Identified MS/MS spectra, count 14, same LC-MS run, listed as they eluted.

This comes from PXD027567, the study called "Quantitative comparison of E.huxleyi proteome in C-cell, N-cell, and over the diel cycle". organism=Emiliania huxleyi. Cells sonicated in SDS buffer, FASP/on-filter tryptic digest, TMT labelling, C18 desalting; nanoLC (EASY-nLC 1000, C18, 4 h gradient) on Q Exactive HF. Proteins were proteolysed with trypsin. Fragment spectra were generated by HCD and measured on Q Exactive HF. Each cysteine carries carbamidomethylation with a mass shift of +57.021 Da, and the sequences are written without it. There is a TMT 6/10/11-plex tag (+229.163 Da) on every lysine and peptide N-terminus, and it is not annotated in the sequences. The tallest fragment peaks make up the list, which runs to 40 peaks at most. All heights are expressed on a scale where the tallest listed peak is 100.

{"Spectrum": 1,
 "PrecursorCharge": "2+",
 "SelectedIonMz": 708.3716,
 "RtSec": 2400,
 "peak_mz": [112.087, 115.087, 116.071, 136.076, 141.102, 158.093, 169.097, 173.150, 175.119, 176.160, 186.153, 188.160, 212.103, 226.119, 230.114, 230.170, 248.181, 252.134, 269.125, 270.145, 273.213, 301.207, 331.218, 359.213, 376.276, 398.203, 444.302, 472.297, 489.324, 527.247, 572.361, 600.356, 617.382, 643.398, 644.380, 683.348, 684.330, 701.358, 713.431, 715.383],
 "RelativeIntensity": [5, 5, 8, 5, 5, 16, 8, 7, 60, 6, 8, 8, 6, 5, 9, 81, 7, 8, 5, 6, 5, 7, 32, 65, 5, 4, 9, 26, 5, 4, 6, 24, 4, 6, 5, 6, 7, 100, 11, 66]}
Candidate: ELQDPATQER (very high, 99%)
Modifications: only the fixed ones | Error: +2.2 ppm | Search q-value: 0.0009 | Observed mass: 1414.729 Da | Residues the ladder does not order: P5-E9
Peak identities: 701.358 (y6); 230.170 (cleaved tag); 715.383 (b4); 359.213 (b1); 175.119 (y1); 331.218 (a1); 472.297 (b2); 600.356 (b3); 158.093 (y1-NH3); 230.114 (internal-TQ); 444.302 (a2); 169.097 (internal-PA); 252.134 (internal-PAT-H2O); 684.330 (y6-NH3); 572.361 (a3); 212.103 (internal-TQ-H2O); 270.145 (internal-PAT); 683.348 (y6-H2O); 112.087 (R-NH3 immonium); 141.102 (internal-PA-CO); 398.203 (internal-PATQ); 527.247 (internal-PATQE)

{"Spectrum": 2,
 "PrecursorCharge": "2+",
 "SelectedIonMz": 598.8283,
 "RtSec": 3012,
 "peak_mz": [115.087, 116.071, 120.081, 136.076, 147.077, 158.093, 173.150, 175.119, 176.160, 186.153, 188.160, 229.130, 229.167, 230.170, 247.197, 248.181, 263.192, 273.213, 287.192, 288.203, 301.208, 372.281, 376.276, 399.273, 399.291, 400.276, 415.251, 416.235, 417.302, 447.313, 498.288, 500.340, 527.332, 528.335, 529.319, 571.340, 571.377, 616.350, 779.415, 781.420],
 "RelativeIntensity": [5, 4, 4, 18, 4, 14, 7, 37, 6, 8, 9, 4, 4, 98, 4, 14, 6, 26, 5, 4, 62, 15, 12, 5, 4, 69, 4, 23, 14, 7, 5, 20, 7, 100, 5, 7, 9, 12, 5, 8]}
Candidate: ADISYATAR (very high, 99%)
Modifications: only the fixed ones | Error: +1.7 ppm | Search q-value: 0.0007 | Observed mass: 1195.642 Da | Residues the ladder does not order: A6-A8
Peak identities: 230.170 (cleaved tag); 301.208 (b1); 175.119 (y1); 273.213 (a1); 416.235 (b2); 136.076 (Y immonium); 158.093 (y1-NH3); 616.350 (b4); 781.420 (y7); 779.415 (b5); 529.319 (b3); 229.130 (y2-NH3)

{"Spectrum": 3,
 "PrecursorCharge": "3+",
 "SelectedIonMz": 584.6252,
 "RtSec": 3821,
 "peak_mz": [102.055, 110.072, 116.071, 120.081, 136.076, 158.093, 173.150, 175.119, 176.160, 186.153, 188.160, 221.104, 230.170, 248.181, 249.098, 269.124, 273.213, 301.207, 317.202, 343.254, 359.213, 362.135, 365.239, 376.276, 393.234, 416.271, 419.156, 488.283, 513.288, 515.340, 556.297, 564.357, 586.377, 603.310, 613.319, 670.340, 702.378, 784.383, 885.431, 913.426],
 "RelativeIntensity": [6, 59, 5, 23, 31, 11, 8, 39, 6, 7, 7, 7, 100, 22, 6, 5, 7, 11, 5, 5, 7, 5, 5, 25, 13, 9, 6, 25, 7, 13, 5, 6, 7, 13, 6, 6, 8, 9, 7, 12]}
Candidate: YYGGNEHVDALER (very high, 99%)
Modifications: only the fixed ones | Error: +3.4 ppm | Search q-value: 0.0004 | Observed mass: 1750.854 Da | Residues the ladder does not order: A10-E12
Peak identities: 230.170 (cleaved tag); 110.072 (H immonium); 175.119 (y1); 136.076 (Y immonium); 488.283 (y4); 603.310 (y5); 393.234 (b1); 913.426 (b6); 158.093 (y1-NH3); 784.383 (b5); 702.378 (y6); 885.431 (a6); 670.340 (b4); 613.319 (b3); 102.055 (E immonium); 556.297 (b2); 365.239 (a1)

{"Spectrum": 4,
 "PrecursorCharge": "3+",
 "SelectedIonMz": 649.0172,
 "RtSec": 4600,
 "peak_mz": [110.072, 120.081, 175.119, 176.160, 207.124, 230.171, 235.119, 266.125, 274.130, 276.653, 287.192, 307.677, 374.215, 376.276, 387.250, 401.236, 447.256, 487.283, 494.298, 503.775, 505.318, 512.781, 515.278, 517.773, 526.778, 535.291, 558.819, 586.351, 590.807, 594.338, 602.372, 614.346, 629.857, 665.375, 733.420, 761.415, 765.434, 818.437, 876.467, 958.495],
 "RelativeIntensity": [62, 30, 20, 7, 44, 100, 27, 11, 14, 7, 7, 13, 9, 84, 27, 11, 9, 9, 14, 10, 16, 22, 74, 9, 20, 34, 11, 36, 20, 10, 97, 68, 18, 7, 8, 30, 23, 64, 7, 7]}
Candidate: GNNVFGPHQYPEK (very high, 99%)
Modifications: only the fixed ones | Error: +2.0 ppm | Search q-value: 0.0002 | Observed mass: 1944.030 Da | Residues the ladder does not order: P7-H8
Peak identities: 230.171 (cleaved tag); 602.372 (y3); 376.276 (y1); 515.278 (b3); 614.346 (b4); 818.437 (b6); 110.072 (H immonium); 207.124 (internal-PH-CO); 586.351 (a4); 120.081 (F immonium); 761.415 (b5); 235.119 (internal-PH); 765.434 (y4); 526.778 (b8^2); 590.807 (b9^2); 505.318 (y2); 266.125 (internal-HQ); 401.236 (b2); 374.215 (y4-H2O^2); 517.773 (b8-H2O^2); 487.283 (a3); 733.420 (a5); 876.467 (y5-NH3); 287.192 (b1)

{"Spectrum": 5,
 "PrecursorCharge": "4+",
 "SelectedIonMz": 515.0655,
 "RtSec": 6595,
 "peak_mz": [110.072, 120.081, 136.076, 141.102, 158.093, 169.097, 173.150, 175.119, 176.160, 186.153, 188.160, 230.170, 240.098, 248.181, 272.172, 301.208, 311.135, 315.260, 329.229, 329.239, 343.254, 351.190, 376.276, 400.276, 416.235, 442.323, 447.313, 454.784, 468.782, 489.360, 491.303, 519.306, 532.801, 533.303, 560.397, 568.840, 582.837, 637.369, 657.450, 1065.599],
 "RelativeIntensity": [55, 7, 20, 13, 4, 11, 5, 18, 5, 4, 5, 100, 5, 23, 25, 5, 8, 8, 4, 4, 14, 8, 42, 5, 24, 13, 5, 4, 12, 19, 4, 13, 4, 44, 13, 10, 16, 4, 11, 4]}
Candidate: KGYEEVHVPALK (very high, 99%)
Modifications: only the fixed ones | Error: +1.9 ppm | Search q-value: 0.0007 | Observed mass: 2056.233 Da | Residues the ladder does not order: K1-E4, H7-V8
Peak identities: 230.170 (cleaved tag); 110.072 (H immonium); 533.303 (b5^2); 376.276 (y1); 136.076 (Y immonium); 489.360 (y2); 582.837 (b6^2); 560.397 (y3); 141.102 (internal-PA-CO); 468.782 (b4^2); 657.450 (y4); 169.097 (internal-PA); 329.229 (y4^2); 1065.599 (b5)

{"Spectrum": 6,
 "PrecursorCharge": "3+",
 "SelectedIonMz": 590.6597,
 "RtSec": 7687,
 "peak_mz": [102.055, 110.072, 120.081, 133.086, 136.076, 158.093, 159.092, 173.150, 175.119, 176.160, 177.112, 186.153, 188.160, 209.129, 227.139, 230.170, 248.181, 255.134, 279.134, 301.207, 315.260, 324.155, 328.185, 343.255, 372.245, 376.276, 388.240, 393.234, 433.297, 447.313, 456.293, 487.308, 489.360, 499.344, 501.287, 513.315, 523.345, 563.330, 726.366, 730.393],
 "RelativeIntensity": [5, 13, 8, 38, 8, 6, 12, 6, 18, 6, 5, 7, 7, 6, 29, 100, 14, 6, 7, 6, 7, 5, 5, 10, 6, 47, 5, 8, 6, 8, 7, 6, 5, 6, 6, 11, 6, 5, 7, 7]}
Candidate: AAEATGVVGVDDIAPR (high, 90%)
Modifications: only the fixed ones | Error: +2.9 ppm | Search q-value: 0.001 | Observed mass: 1768.957 Da | Residues the ladder does not order: A4-G6, V7-D12, I13-P15
Peak identities: 230.170 (cleaved tag); 175.119 (y1); 730.393 (b6); 456.293 (y4); 501.287 (b3); 372.245 (b2); 301.207 (b1); 158.093 (y1-NH3); 102.055 (E immonium)

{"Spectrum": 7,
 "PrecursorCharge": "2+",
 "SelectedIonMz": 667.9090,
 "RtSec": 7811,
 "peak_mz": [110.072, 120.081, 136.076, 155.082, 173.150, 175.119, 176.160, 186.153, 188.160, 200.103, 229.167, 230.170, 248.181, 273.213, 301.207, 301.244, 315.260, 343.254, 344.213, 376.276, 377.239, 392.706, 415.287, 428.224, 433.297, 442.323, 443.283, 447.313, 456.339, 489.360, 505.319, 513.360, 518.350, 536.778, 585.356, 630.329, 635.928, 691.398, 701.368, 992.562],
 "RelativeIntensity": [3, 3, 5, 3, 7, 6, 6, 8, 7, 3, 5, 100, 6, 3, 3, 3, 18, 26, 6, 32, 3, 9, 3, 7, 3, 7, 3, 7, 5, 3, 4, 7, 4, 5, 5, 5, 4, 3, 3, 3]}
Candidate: IVTTWEK (very high, 98%)
Modifications: only the fixed ones | Error: +1.7 ppm | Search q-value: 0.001 | Observed mass: 1333.803 Da | Residues the ladder does not order: none
Peak identities: 230.170 (cleaved tag); 376.276 (y1); 343.254 (b1); 315.260 (a1); 442.323 (b2); 505.319 (y2); 691.398 (y3); 992.562 (y6)

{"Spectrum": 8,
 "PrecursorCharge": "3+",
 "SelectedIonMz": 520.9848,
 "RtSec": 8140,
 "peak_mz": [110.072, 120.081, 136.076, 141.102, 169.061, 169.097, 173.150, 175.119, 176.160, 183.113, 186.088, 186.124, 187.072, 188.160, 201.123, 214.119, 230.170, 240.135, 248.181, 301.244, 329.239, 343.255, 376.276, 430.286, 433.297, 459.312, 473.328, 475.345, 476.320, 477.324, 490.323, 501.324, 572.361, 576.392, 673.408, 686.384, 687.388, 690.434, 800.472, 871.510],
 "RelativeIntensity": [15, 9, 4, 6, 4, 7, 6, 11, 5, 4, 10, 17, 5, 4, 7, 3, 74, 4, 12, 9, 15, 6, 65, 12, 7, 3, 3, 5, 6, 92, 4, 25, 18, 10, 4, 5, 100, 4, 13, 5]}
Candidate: VTAADLANVTK (very high, 99%)
Modifications: only the fixed ones | Error: +2.4 ppm | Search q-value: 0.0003 | Observed mass: 1559.933 Da | Residues the ladder does not order: none
Peak identities: 687.388 (b5); 477.324 (y2); 230.170 (cleaved tag); 376.276 (y1); 501.324 (b3); 572.361 (b4); 186.124 (internal-NV-CO); 329.239 (b1); 800.472 (b6); 430.286 (b2); 576.392 (y3); 186.088 (internal-AN); 301.244 (a1); 201.123 (internal-VT); 871.510 (b7); 187.072 (internal-AD); 690.434 (y4); 183.113 (internal-VT-H2O); 673.408 (y4-NH3); 459.312 (y2-H2O); 473.328 (a3); 214.119 (internal-NV)

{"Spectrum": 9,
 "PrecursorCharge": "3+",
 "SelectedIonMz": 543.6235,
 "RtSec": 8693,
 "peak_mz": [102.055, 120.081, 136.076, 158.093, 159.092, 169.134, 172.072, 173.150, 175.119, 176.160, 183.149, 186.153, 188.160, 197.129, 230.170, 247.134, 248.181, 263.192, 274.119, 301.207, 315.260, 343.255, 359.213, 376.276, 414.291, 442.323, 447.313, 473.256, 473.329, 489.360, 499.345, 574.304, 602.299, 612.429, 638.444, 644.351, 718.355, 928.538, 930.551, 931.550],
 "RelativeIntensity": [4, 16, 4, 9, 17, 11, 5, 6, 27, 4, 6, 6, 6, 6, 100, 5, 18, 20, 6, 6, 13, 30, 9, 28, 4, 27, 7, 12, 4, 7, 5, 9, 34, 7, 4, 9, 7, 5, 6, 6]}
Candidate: ENEPVLSMRPLD (high, 90%)
Modifications: only the fixed ones | Error: +2.7 ppm | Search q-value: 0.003 | Observed mass: 1627.849 Da | Residues the ladder does not order: P4-L6, S7-D12
Peak identities: 230.170 (cleaved tag); 602.299 (b3); 473.256 (b2); 574.304 (a3); 359.213 (b1); 718.355 (y6); 102.055 (E immonium)

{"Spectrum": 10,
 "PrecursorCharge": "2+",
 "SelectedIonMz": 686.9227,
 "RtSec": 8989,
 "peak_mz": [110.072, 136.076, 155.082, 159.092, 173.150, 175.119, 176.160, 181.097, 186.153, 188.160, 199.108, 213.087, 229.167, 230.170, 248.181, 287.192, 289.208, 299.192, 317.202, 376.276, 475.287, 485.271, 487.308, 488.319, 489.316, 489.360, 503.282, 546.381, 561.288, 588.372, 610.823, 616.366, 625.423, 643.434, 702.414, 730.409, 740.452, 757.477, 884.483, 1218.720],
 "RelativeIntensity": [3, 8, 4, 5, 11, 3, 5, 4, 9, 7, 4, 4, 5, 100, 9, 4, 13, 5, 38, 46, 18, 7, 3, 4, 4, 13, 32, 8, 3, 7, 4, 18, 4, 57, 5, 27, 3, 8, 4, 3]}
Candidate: SWLNPGIK (very high, 99%)
Modifications: only the fixed ones | Error: +2.1 ppm | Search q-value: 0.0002 | Observed mass: 1371.831 Da | Residues the ladder does not order: none
Peak identities: 230.170 (cleaved tag); 643.434 (y4); 376.276 (y1); 317.202 (b1); 503.282 (b2); 730.409 (b4); 475.287 (a2); 616.366 (b3); 289.208 (a1); 489.360 (y2); 546.381 (y3); 757.477 (y5); 588.372 (a3); 485.271 (b2-H2O); 159.092 (W immonium); 702.414 (a4); 884.483 (b6); 155.082 (internal-PG); 625.423 (y4-H2O); 740.452 (y5-NH3)

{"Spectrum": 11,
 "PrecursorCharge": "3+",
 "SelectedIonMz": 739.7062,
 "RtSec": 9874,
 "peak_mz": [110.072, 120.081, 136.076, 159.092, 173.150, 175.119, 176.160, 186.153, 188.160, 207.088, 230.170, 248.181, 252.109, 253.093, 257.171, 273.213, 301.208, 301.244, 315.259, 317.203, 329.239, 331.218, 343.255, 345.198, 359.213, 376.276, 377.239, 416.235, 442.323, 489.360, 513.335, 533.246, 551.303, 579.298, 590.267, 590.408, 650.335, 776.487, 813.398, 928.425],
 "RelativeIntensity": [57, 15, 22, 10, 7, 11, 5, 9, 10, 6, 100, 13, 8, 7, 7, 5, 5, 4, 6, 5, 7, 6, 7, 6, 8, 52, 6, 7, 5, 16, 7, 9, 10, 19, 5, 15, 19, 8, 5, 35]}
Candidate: EGYAYDHNFDWTLK (very high, 99%)
Modifications: only the fixed ones | Error: +1.1 ppm | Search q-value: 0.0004 | Observed mass: 2216.097 Da | Residues the ladder does not order: F9-D10
Peak identities: 230.170 (cleaved tag); 110.072 (H immonium); 376.276 (y1); 928.425 (b6); 136.076 (Y immonium); 650.335 (b4); 579.298 (b3); 489.360 (y2); 120.081 (F immonium); 590.408 (y3); 551.303 (a3); 159.092 (W immonium); 533.246 (b7^2); 359.213 (b1); 776.487 (y4); 252.109 (internal-HN); 416.235 (b2); 253.093 (internal-DH); 331.218 (a1); 813.398 (b5); 590.267 (b8^2)

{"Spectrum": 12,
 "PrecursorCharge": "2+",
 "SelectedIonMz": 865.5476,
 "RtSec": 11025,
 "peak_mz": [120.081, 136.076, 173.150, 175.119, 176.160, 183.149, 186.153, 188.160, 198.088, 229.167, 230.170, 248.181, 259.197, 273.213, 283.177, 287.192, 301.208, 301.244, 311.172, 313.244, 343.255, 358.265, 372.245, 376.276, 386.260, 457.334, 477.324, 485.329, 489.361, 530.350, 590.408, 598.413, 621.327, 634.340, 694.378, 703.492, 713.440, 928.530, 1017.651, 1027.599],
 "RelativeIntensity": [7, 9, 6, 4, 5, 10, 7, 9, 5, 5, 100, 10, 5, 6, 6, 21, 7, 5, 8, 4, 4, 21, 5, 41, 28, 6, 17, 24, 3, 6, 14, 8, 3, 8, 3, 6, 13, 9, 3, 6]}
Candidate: GVVIDTNVILTK (very high, 99%)
Modifications: only the fixed ones | Error: +3.0 ppm | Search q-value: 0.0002 | Observed mass: 1729.081 Da | Residues the ladder does not order: T6-N7
Peak identities: 230.170 (cleaved tag); 376.276 (y1); 386.260 (b2); 485.329 (b3); 287.192 (b1); 358.265 (a2); 477.324 (y2); 590.408 (y3); 713.440 (b5); 928.530 (b7); 598.413 (b4); 457.334 (a3); 1027.599 (b8); 703.492 (y4); 259.197 (a1); 1017.651 (y7)

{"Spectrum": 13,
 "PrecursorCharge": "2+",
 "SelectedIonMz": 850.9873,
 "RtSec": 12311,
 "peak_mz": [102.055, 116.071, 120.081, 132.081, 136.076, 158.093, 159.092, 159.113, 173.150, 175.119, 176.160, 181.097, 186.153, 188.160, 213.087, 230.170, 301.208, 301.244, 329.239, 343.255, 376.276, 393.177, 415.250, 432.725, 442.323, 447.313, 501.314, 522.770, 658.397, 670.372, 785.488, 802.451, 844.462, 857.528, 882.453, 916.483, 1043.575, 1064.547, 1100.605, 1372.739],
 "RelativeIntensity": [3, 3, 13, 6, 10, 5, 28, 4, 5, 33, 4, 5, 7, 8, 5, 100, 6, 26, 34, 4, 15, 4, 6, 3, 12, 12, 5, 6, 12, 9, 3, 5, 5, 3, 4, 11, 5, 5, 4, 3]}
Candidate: VITDEELAVVLDR (very high, 99%)
Modifications: only the fixed ones | Error: +2.4 ppm | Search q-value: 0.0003 | Observed mass: 1699.960 Da | Residues the ladder does not order: T3-D4, L7-A8, V9-D12
Peak identities: 230.170 (cleaved tag); 329.239 (b1); 175.119 (y1); 301.244 (a1); 658.397 (b4); 442.323 (b2); 916.483 (b6); 158.093 (y1-NH3); 1043.575 (y9); 1100.605 (b8); 1372.739 (y12); 102.055 (E immonium); 785.488 (y7)

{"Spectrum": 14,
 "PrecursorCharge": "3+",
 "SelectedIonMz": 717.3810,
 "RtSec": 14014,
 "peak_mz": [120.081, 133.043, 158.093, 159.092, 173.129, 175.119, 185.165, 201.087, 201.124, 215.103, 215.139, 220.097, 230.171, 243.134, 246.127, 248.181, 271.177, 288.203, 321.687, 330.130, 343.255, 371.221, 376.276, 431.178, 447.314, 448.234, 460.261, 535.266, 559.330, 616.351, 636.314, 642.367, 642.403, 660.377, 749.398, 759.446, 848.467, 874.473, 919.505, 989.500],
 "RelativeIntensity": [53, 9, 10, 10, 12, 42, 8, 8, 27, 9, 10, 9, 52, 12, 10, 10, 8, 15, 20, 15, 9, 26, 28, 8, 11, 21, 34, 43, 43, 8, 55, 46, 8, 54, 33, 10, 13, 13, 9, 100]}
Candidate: TEVTVDDIEAVITSCLR (very high, 99%)
Modifications: only the fixed ones | Error: +3.4 ppm | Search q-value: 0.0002 | Observed mass: 2149.121 Da | Residues the ladder does not order: T1-E2, I8-E9
Peak identities: 989.500 (b7); 636.314 (y5); 660.377 (b4); 230.171 (cleaved tag); 642.367 (b4-H2O); 559.330 (b3); 535.266 (y4); 175.119 (y1); 460.261 (b2); 749.398 (y6); 201.124 (internal-VT); 448.234 (y3); 288.203 (y2); 330.130 (internal-VDD); 848.467 (y7); 874.473 (b6); 173.129 (internal-VT-CO); 243.134 (internal-IE); 215.139 (internal-IT); 158.093 (y1-NH3); 759.446 (b5); 215.103 (internal-VD); 919.505 (y8); 133.043 (C(cam) immonium); 201.087 (internal-EA); 271.177 (y2-NH3); 431.178 (internal-TVDD)